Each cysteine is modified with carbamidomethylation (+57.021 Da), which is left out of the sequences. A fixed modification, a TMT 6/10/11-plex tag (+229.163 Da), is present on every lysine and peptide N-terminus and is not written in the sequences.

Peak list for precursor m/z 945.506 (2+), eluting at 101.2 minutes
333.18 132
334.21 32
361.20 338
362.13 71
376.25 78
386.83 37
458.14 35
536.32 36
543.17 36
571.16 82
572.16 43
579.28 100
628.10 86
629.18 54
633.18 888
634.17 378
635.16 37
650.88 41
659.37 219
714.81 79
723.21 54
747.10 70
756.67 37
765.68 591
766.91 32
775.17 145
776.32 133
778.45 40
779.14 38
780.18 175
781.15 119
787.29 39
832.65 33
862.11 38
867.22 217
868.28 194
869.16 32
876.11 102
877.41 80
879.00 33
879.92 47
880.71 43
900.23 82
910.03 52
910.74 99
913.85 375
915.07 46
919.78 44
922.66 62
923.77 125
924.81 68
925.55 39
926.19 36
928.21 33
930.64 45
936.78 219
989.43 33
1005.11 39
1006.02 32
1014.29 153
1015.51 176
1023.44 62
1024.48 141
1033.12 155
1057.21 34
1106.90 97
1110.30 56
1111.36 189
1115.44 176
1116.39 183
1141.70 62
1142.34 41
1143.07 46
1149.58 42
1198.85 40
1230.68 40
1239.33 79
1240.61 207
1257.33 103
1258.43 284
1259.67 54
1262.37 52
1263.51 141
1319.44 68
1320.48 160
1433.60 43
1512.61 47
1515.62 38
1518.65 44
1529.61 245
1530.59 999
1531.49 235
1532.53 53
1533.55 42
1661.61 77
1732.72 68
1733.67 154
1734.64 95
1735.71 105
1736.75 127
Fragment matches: 361.20 [b1], 362.13 [b1 isotope], 458.14 [b2], 543.17 [a3], 571.16 [b3], 628.10 [b4], 633.18 [y3], 634.17 [y3 isotope], 765.68 [y11++], 775.17 [b5], 780.18 [y4], 867.22 [y5], 1014.29 [y6], 1023.44 [b7], 1110.30 [b8], 1115.44 [y7], 1257.33 [b9], 1262.37 [y8], 1319.44 [y9], 1512.61 [y11-NH3], 1529.61 [y11]
Sequence: MPLGFTFSFPCK, probability 0.99
Modifications: only the fixed ones | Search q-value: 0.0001 | From protein: Hexokinase-1 (Hk1, P17710) | Protein positions: 652-663 | Measured neutral mass: 1888.997 Da

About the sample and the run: Sample origin: Mus musculus. Cleaved with trypsin. The technique used to fragment the peptides was CID. Expect fragment mass errors of up to 0.5 m/z.